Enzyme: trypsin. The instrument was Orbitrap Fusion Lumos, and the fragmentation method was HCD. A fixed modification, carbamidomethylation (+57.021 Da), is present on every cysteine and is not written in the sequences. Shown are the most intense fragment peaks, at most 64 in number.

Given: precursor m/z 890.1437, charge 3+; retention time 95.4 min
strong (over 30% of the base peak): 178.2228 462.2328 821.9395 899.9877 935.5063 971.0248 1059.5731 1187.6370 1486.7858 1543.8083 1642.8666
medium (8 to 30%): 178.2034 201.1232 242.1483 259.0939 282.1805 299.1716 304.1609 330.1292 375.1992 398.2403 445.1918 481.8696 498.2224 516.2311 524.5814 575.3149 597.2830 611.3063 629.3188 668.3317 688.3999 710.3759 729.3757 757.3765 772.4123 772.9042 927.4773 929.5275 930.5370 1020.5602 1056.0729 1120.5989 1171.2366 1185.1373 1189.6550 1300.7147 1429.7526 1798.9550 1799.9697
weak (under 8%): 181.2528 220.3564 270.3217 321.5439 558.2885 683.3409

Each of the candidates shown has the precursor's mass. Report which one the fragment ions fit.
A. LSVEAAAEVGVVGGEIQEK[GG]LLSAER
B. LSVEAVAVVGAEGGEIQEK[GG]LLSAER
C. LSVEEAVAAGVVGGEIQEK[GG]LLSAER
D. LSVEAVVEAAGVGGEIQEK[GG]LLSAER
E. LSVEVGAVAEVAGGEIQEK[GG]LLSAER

Which one? C, LSVEEAVAAGVVGGEIQEK[GG]LLSAER. Matched b and y fragment ions: 21 for A, 16 for B, 25 for C, 18 for D and 16 for E.

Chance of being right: 0.99
Fragment assignments:
201.1232 → b2
242.1483 → internal IQ
259.0939 → internal EE
282.1805 → b3-H2O
299.1716 → internal VAAG
304.1609 → y2
330.1292 → internal EEA
375.1992 → y3
445.1918 → internal SVEE
462.2328 → y4
558.2885 → y5-NH3
575.3149 → y5
611.3063 → b6-H2O
629.3188 → b6
688.3999 → y6
710.3759 → b7-H2O
772.4123 → y13 2+
821.9395 → y14 2+
899.9877 → y16 2+
927.4773 → b10
930.5370 → y7
935.5063 → y17 2+
971.0248 → y18 2+
1020.5602 → y19 2+
1056.0729 → y20 2+
1059.5731 → y8
1120.5989 → y21 2+
1187.6370 → y9
1300.7147 → y10
1429.7526 → y11
1486.7858 → y12
1543.8083 → y13
1642.8666 → y14
1798.9550 → y16
1799.9697 → y16 isotope